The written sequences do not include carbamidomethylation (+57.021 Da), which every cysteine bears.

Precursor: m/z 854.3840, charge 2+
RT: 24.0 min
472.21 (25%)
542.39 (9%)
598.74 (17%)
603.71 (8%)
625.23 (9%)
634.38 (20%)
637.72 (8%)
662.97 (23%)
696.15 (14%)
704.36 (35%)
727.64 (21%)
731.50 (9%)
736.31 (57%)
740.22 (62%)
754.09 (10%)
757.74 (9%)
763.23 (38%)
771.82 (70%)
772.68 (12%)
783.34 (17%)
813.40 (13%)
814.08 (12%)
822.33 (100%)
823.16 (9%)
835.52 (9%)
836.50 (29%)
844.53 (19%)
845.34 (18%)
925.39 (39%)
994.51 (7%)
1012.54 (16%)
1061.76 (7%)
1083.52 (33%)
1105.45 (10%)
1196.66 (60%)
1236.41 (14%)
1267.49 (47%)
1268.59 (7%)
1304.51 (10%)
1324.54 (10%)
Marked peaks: 625.23 is y6, 696.15 is y7 +A, 783.34 is y8 +S, 1105.45 is y11 +HNA, 1236.41 is y12 +M, 472.21 is b4, 740.22 is b6 +MH, 925.39 is b8 +NA, 1012.54 is b9 +S, 1083.52 is b10 +A, 542.39 is b10(2+), 1196.66 is b11 +L, 598.74 is b11(2+), 1267.49 is b12 +A, 634.38 is b12(2+), 1324.54 is b13 +G, 662.97 is b13(2+), 736.31 is b14(2+) +M[Oxidation], 771.82 is b15(2+) +A, 994.51 is b9-H2O, 836.50 is b7-H2O or y9-H2O, 1268.59 is b12+i
Top candidate: AREDMHNASALAGM[Oxidation]AF, probability 99%
Mods: oxidation on M14
Formula: C70H110N22O24S2
Precursor mass error: +1.7 ppm
Matched intensity: 63%
Cleavages seen: 11 of 15
From protein: Iron-containing alcohol dehydrogenase (FXB42_01820, A0A5D0WWM4)
Location: 238-253
Specificity: one end was not made by the enzyme

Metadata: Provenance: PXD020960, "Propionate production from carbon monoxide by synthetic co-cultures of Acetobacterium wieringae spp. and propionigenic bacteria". The study covers Acetobacterium wieringae and Anaerotignum neopropionicum DSM 3847. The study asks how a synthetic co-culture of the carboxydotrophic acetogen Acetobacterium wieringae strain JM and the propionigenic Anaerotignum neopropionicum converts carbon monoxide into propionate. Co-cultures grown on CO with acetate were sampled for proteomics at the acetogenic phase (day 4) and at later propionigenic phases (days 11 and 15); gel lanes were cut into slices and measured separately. Cell pellets lysed in SDS buffer with sonication; 60 µg protein run shortly on SDS-PAGE, lane cut into four slices, reduced, alkylated, in-gel trypsin digested, C18 cleanup; nanoLC C18 reversed phase, LTQ-Orbitrap XL positive mode, data-dependent CID MS/MS, label-free quantitation. Recorded for this sample: strain: Acetobacterium wieringae strain JM + Anaerotignum neopropionicum DSM 3847; material: cell pellet; treatment: carbon monoxide with 20 mM acetate; medium: basal medium with 1 mM formate, 0.1 g/L yeast extract, 20 mM acetate, CO/N2/CO2 (50:30:20) headspace; time: day 4; extract: SDS lysate, in-gel trypsin digest; fraction: gel slice 2. The protease used was trypsin. How were the ions fragmented? By CID. Fragment tolerance: 0.5 m/z.